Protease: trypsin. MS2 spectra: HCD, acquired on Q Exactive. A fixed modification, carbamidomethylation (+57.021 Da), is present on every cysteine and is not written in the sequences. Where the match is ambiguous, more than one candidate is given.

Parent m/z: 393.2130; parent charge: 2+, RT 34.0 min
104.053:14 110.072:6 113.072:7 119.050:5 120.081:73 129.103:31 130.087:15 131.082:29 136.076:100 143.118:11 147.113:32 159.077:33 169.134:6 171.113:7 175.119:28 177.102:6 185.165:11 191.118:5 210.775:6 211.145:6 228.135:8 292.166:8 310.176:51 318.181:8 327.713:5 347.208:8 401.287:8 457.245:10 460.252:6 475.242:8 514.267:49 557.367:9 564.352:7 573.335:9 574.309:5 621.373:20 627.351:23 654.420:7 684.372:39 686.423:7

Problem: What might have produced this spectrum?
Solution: TGLGFYK
Confidence in the match: confident, 99%

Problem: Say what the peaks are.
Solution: 120.081 -> immonium F; 129.103 -> y1-H2O; 130.087 -> y1-NH3; 131.082 -> a2; 136.076 -> immonium Y; 143.118 -> GL-CO internal; 147.113 -> y1; 159.077 -> b2; 171.113 -> GL internal; 228.135 -> GLG internal; 292.166 -> y2-H2O; 310.176 -> y2; 318.181 -> LGF internal; 457.245 -> y3; 514.267 -> y4; 627.351 -> y5; 684.372 -> y6

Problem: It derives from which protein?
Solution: 3-hydroxyacyl-CoA dehydrogenase (BOX15_Mlig028036g2, A0A267GF02), residues 303 to 309; the same sequence is also encoded elsewhere (other genes: 3).